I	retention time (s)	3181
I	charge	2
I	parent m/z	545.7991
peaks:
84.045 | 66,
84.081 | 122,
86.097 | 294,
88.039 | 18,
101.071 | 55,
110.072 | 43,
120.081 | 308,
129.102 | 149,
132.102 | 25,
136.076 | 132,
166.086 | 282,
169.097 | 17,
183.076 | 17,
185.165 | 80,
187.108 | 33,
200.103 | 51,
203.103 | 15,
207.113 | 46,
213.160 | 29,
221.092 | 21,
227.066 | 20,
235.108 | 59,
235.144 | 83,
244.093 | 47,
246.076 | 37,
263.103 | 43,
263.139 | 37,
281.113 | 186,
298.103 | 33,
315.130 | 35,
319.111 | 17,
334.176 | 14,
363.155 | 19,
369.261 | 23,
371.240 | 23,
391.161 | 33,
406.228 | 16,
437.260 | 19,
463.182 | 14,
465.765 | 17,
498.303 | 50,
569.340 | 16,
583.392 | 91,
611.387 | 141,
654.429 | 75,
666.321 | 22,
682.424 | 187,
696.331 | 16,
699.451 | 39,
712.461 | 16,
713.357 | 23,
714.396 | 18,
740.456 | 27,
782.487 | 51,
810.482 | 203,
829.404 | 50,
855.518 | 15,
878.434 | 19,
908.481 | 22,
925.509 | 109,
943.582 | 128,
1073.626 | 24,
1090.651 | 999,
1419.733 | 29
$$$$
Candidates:
1) LVREIAQDF (0.99)
Formula: C49H79N13O15; Monoisotopic mass: 1089.5819 Da; Mass error: +1.6 ppm; Matched intensity: 51%; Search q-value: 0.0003; Order not fixed by the main ion series: L1-V2
Peak assignments: 84.045 [E-H2O immonium]; 86.097 [L/I immonium]; 88.039 [D immonium]; 101.071 [Q immonium]; 120.081 [F immonium]; 166.086 [y(1)]; 185.165 [a(2)]; 200.103 [AQ internal]; 213.160 [b(2)]; 244.093 [QD internal]; 263.103 [y(2)-H2O]; 281.113 [y(2)]; 315.130 [AQD internal]; 369.261 [b(3)]; 391.161 [y(3)-H2O]; 463.182 [y(4)-NH3]; 498.303 [b(4)]; 583.392 [a(5)]; 611.387 [b(5)]; 654.429 [a(6)]; 682.424 [b(6)]; 782.487 [a(7)]; 810.482 [b(7)]; 878.434 [y(7)]; 908.481 [b(8)-NH3]; 925.509 [b(8)]

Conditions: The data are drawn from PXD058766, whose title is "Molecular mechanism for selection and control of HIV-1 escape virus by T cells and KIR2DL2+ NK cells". The study's record names Homo sapiens and Human immunodeficiency virus 1. The peptides went into the measurement without being digested by a protease. These spectra were measured on Q Exactive HF.